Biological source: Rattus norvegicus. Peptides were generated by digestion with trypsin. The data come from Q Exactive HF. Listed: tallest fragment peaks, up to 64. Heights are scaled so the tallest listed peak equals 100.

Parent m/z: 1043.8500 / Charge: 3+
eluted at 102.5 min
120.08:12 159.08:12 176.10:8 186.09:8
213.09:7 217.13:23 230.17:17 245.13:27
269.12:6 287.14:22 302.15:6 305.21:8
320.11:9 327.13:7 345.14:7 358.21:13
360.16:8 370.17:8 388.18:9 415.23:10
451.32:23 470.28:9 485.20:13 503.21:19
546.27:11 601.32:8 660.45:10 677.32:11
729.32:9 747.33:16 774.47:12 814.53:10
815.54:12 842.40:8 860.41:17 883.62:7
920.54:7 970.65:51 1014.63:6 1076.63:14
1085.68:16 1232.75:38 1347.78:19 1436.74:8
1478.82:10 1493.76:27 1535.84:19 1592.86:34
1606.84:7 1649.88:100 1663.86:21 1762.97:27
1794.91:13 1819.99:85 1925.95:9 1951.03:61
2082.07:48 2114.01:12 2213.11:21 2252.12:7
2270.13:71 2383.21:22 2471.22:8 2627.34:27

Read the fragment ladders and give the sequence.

The precursor has m/z 1043.8500 and charge 3+, which gives a neutral mass of 3128.528 Da.

y ladder, read from the C-terminal end, beginning with water plus a proton (19.018):
y1 451.32: +432.30 = K(+304.21)
y2 883.62: +432.30 = K(+304.21)
y3 970.65: +87.03 = S
y4 1085.68: +115.03 = D
y5 1232.75: +147.07 = F
y6 1347.78: +115.03 = D
y7 1478.82: +131.04 = M
y8 1535.84: +57.02 = G
y9 1592.86: +57.02 = G
y10 1649.88: +57.02 = G
y11 1762.97: +113.09 = L/I
y12 1819.99: +57.02 = G
y13 1951.03: +131.04 = M
y14 2082.07: +131.04 = M
y15 2213.11: +131.04 = M
y16 2270.13: +57.02 = G
y17 2383.21: +113.08 = L/I
y19 2627.34: +244.13 = a gap consistent with F + P, or L/I + M
What is left from the last y ion to MH+: 502.20 = a stretch of undetermined residues

Reading the b ions from the N-terminus, with a proton (1.007) as the start:
b2 159.08: +158.07 = a gap consistent with A + S, or G + T
b3 287.14: +128.06 = Q
b4 388.18: +101.04 = T
b5 503.21: +115.03 = D
b7 747.33: +244.12 = a gap consistent with F + P, or L/I + M
b8 860.41: +113.08 = L/I

Together the steps give {158.07}QTD{244.12}LGMMMGLGGGMDFDSK[+304.2071]K[+304.2071], with each open stretch written as its mass. L stands for leucine or isoleucine, which have the same mass.

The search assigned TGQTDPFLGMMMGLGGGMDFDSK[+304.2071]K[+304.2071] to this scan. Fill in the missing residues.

158.07: TG, 158.069 by calculation
244.12: PF, 244.121 by calculation
Calculated mass 3128.530 Da; observed 3128.528 Da.

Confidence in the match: 99%
Ion assignments:
  120.08 imm(F)
  159.08 b2
  186.09 int(GQ)
  213.09 int(DP)
  217.13 int(PF-CO)
  245.13 int(PF)
  269.12 b3-H2O
  287.14 b3
  302.15 int(LGM)
  305.21 cleaved tag
  320.11 int(GMM)
  327.13 int(QTD-H2O)
  345.14 int(QTD)
  358.21 int(PFL)
  360.16 int(DPF)
  370.17 b4-H2O
  388.18 b4
  415.23 int(PFLG)
  451.32 y1
  485.20 b5-H2O
  503.21 b5
  546.27 int(PFLGM)
  677.32 int(PFLGMM)
  729.32 b7-H2O
  747.33 b7
  842.40 b8-H2O
  860.41 b8
  883.62 y2
  970.65 y3
  1085.68 y4
  1232.75 y5
  1347.78 y6
  1478.82 y7
  1535.84 y8
  1592.86 y9
  1649.88 y10
  1762.97 y11
  1819.99 y12
  1951.03 y13
  2082.07 y14
  2213.11 y15
  2252.12 y16-H2O
  2270.13 y16
  2383.21 y17
  2627.34 y19